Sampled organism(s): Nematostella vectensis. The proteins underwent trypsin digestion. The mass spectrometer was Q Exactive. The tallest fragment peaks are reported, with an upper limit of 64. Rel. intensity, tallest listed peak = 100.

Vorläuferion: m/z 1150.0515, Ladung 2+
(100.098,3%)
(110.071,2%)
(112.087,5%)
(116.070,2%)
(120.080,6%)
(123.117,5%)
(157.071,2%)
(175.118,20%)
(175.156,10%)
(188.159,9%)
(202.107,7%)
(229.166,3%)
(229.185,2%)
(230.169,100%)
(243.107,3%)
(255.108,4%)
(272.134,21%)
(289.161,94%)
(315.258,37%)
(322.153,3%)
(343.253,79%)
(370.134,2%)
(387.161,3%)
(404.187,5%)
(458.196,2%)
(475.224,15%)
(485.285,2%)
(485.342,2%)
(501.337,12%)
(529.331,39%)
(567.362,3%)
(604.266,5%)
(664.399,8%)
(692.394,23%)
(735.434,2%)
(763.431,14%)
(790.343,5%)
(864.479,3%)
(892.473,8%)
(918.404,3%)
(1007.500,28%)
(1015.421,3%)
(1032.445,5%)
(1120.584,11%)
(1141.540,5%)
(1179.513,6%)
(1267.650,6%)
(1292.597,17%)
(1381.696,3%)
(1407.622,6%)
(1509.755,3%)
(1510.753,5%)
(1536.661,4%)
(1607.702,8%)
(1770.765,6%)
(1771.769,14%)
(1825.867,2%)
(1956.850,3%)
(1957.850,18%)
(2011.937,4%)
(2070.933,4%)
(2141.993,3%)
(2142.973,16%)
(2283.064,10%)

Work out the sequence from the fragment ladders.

In neutral form, the 2+ precursor at m/z 1150.0515 has a mass of 2298.088 Da.

In the y series, reading runs from the C-terminus and begins at water plus a proton (19.018):
y1 175.118: +156.100 = R
y2 289.161: +114.043 = N
y3 404.187: +115.026 = D
y4 475.224: +71.037 = A
y5 604.266: +129.042 = E
y6 790.343: +186.077 = W
y7 918.404: +128.061 = Q
y8 1032.445: +114.041 = N
y9 1179.513: +147.068 = F
y10 1292.597: +113.084 = L/I
y11 1407.622: +115.025 = D
y12 1536.661: +129.039 = E
y13 1607.702: +71.041 = A
y14 1770.765: +163.063 = Y
y15 1956.850: +186.085 = W
What remains between the final y ion and the whole peptide (MH+)? 342.25 = L/I with the terminal +229.16

b ladder as read from the N-terminus, with a proton (1.007) as the base:
b1 343.253: +342.246 = L/I with the terminal +229.16
b2 529.331: +186.078 = W
b3 692.394: +163.063 = Y
b4 763.431: +71.037 = A
b5 892.473: +129.042 = E
b6 1007.500: +115.027 = D
b7 1120.584: +113.084 = L/I
b8 1267.650: +147.066 = F
b9 1381.696: +114.046 = N
b10 1509.755: +128.059 = Q

Spectrum assigned to [+229.1629]-LWYAEDLFNQWEADNR (calc. 2298.091 Da). The mass differences alone cannot distinguish L from I.

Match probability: 99%
Peak identities: 112.087 -> immonium R-NH3, 120.080 -> immonium F, 175.118 -> y1, 230.169 -> whole tag, 243.107 -> int NQ, 272.134 -> y2-NH3, 289.161 -> y2, 315.258 -> a1, 343.253 -> b1, 387.161 -> y3-NH3, 404.187 -> y3, 458.196 -> y4-NH3, 475.224 -> y4, 501.337 -> a2, 529.331 -> b2, 604.266 -> y5, 664.399 -> a3, 692.394 -> b3, 735.434 -> a4, 763.431 -> b4, 790.343 -> y6, 864.479 -> a5, 892.473 -> b5, 918.404 -> y7, 1007.500 -> b6, 1015.421 -> y8-NH3, 1032.445 -> y8, 1120.584 -> b7, 1141.540 -> precursor-NH3^2, 1179.513 -> y9, 1267.650 -> b8, 1292.597 -> y10, 1381.696 -> b9, 1407.622 -> y11, 1509.755 -> b10, 1510.753 -> b10 isotope, 1536.661 -> y12, 1607.702 -> y13, 1770.765 -> y14, 1956.850 -> y15